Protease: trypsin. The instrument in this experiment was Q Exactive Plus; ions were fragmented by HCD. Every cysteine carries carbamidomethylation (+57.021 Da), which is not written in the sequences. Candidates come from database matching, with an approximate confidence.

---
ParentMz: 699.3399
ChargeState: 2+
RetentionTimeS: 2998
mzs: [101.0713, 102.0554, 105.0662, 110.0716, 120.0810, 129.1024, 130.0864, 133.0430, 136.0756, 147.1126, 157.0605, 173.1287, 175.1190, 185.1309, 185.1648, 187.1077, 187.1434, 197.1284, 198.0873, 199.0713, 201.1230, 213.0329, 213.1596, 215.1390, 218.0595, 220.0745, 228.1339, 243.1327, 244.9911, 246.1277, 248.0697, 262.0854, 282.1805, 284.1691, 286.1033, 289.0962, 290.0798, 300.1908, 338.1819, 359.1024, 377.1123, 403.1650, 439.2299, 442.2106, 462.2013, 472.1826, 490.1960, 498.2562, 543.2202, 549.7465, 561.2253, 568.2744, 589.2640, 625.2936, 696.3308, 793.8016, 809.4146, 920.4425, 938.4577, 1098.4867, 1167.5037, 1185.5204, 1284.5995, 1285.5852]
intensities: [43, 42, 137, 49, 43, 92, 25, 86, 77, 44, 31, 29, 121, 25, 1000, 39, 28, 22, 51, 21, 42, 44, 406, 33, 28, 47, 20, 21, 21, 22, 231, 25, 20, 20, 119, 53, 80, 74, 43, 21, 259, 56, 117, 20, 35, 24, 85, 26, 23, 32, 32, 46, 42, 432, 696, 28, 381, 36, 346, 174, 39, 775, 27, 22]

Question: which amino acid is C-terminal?
Arginine, symbol R.

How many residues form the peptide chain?
Residue count: 12.

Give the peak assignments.
175.1190 → y1
338.1819 → y2
439.2299 → y3
568.2744 → y4
625.2936 → y5
696.3308 → y6
809.4146 → y7
938.4577 → y8
1098.4867 → y9
549.7465 → y9^2+
1185.5204 → y10
1284.5995 → y11
213.1596 → b2
300.1908 → b3
589.2640 → b5
920.4425 → y8-H2O
1167.5037 → y10-H2O
282.1805 → b3-H2O
442.2106 → b4-H2O
185.1648 → a2
187.1077 → internal-VS
215.1390 → internal-EI-CO
220.0745 → internal-SC-CO
243.1327 → internal-EI
248.0697 → internal-SC
262.0854 → internal-CE-CO
290.0798 → internal-CE
359.1024 → internal-SCE-H2O
377.1123 → internal-SCE
403.1650 → internal-CEI
490.1960 → internal-SCEI
102.0554 → Imm-E
133.0430 → Imm-C(cam)
136.0756 → Imm-Y

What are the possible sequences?
LVSCEIAGETYR
Probability: 99%
Next best: -

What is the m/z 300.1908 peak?
m/z: 300.1908 | Ion: b3 | Description: the first 3 residues (LVS), charge 1+